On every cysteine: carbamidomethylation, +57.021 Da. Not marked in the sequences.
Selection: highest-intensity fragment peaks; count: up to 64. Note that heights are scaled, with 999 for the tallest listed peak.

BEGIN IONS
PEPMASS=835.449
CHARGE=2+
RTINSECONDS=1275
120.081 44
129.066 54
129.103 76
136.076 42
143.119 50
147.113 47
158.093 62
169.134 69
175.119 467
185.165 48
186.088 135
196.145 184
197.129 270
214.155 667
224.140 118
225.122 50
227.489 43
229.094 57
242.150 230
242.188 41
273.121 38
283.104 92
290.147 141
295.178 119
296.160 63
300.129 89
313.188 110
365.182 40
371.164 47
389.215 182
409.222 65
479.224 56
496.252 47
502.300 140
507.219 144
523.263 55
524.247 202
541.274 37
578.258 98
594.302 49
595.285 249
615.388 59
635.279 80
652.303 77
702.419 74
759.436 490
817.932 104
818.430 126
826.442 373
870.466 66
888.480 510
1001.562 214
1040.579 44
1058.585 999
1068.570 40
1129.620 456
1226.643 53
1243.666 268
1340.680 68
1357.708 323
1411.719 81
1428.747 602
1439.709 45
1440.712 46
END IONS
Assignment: QIANNAGLEGSIIVDR
ID confidence: high
Alternatives: -
Modified residues: none | Formula: C70H120N22O25
Annotation: 129.066 AG internal; 158.093 y1-NH3; 175.119 y1; 186.088 AN internal; 214.155 a2; 224.140 b2-H2O; 225.122 b2-NH3; 229.094 NN internal; 242.150 b2; 273.121 y2-NH3; 290.147 y2; 295.178 b3-H2O; 296.160 b3-NH3; 300.129 ANN internal; 313.188 b3; 389.215 y3; 409.222 b4-H2O; 502.300 y4; 523.263 b5-H2O; 524.247 b5-NH3; 541.274 b5; 594.302 b6-H2O; 595.285 b6-NH3; 615.388 y5; 652.303 b7-NH3; 702.419 y6; 759.436 y7; 826.442 precursor-H2O^2; 870.466 y8-H2O; 888.480 y8; 1001.562 y9; 1040.579 y10-H2O; 1058.585 y10; 1129.620 y11; 1226.643 y12-NH3; 1243.666 y12; 1340.680 y13-NH3; 1357.708 y13; 1411.719 y14-NH3; 1428.747 y14

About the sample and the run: Digest: trypsin. Run on Q Exactive HF, fragmented with HCD.